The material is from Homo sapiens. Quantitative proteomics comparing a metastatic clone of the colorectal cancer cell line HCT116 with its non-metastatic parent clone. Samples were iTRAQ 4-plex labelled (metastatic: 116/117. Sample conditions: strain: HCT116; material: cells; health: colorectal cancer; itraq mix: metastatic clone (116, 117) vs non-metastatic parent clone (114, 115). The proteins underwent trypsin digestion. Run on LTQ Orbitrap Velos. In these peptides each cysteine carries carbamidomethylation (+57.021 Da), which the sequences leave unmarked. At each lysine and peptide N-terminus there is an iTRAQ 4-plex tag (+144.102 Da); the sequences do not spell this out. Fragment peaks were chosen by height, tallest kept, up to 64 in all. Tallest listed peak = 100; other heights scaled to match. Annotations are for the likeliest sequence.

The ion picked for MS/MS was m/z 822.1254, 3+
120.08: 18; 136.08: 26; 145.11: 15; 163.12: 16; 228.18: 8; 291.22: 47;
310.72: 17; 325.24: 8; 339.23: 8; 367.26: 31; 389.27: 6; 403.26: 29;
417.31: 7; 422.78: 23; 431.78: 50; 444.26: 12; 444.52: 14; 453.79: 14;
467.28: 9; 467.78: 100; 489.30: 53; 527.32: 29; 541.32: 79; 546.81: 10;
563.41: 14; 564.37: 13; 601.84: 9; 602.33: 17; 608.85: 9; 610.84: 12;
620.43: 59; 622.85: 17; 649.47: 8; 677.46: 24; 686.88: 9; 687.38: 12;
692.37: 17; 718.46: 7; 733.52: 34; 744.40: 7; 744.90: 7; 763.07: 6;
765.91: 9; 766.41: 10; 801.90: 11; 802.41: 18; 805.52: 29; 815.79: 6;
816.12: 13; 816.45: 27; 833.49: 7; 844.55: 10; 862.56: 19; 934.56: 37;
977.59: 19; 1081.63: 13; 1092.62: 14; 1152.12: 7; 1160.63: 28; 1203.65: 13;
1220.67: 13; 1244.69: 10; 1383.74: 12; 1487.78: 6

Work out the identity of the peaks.
  467.78 b5 2+
  541.32 b6 2+
  620.43 y3
  489.30 y6 2+
  431.78 y5 2+
  291.22 y1
  934.56 b5
  733.52 y4
  367.26 y4 2+
  403.26 b4 2+
  805.52 b4
  816.45 parent-NH3 3+
  136.08 Imm-Y
  677.46 b3
  422.78 y5-H2O 2+
  862.56 y5
  977.59 y6
  802.41 b10 2+ iso1
  120.08 Imm-F
  692.37 y9 2+
  622.85 b7 2+
  310.72 y3 2+
  602.33 y8-NH3 2+
  145.11 intact tag
  563.41 y2
  1092.62 y7
  1220.67 y8
  1203.65 y8-NH3
  1081.63 b6
  816.12 parent-H2O 3+
  564.37 b2
  610.84 y8 2+
  687.38 b8 2+ iso1
  1383.74 y9
  801.90 b10 2+
  546.81 y7 2+
  766.41 y10 2+ iso1
  1244.69 b7
  844.55 y5-H2O
  765.91 y10 2+
  601.84 y8-H2O 2+
  686.88 b8 2+
  649.47 a3
  339.23 b3 2+
  417.31 b1
  744.90 b9 2+ iso1
  744.40 b9 2+
  1487.78 b9

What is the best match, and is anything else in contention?
KFLQEFYQDDELGKK
P(correct): 0.99

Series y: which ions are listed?
y1, y2, y3, y4, y5, y6, y7, y8, y9 and y10.

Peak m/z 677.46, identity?
That peak, m/z 677.46, is b3: the first 3 residues (KFL), charge 1+.